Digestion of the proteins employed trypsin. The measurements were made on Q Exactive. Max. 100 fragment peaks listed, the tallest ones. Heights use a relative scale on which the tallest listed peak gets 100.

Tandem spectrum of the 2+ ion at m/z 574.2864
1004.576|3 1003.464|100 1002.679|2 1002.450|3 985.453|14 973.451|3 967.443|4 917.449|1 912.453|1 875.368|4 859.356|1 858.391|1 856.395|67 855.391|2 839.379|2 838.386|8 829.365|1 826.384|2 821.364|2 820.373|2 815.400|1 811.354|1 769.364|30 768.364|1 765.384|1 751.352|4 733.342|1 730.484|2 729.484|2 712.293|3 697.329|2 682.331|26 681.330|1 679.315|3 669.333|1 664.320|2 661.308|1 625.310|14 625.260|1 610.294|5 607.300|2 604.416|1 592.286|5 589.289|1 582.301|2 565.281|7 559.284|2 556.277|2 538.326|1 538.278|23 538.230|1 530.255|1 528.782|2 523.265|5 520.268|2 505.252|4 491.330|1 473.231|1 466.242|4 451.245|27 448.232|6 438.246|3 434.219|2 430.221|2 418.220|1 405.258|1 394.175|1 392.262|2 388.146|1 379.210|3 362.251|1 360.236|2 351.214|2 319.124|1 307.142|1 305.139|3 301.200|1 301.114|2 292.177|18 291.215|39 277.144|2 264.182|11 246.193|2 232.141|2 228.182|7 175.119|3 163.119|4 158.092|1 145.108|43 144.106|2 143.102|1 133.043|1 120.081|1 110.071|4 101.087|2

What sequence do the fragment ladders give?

Charge 2+ and m/z 574.2864 put the neutral mass of the precursor at 1146.558 Da.

y ions read from the C-terminal end; the starting point is water plus a proton (19.018):
y1 291.215: +272.197 = K(+144.10)
y2 451.245: +160.030 = C(+57.02)
y3 538.278: +87.033 = S
y4 625.310: +87.032 = S
y5 682.331: +57.021 = G
y6 769.364: +87.033 = S
y7 856.395: +87.031 = S
Interval from the last y ion to the full peptide (MH+): 291.17 = F with the terminal +144.10

Beginning at a proton (1.007), read the b ions from the N-terminus:
b1 292.177: +291.170 = F with the terminal +144.10
b2 379.210: +87.033 = S
b3 466.242: +87.032 = S
b4 523.265: +57.023 = G
b5 610.294: +87.029 = S
b6 697.329: +87.035 = S
Spacing between the final b ion and MH+ minus water: 432.23 = maybe C(+57.02) + K(+144.10); order not shown

So the match is [+144.1021]-FSSGSSC[+57.0215]K[+144.1021], and its mass works out to 1146.558 Da.

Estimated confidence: 0.99
Peak assignments: {"y1": 291.215, "y2": 451.245, "y3": 538.278, "y4": 625.310, "y5": 682.331, "y6": 769.364, "y7": 856.395, "b1": 292.177, "b2": 379.210, "b3": 466.242, "b4": 523.265, "b5": 610.294, "b6": 697.329, "y2-17": 434.219, "y3-18": 520.268, "y4-18": 607.300, "y5-18": 664.320, "y6-18": 751.352, "y7-18": 838.386, "b3-18": 448.232, "b4-18": 505.252, "b5-18": 592.286, "b6-18": 679.315, "a1": 264.182, "a2": 351.214, "a3": 438.246, "a5": 582.301, "a6": 669.333, "precursor-18^2+": 565.281, "internal-SSGS": 319.124, "imm. F": 120.081, "imm. C(cam)": 133.043, "cleaved tag": 145.108}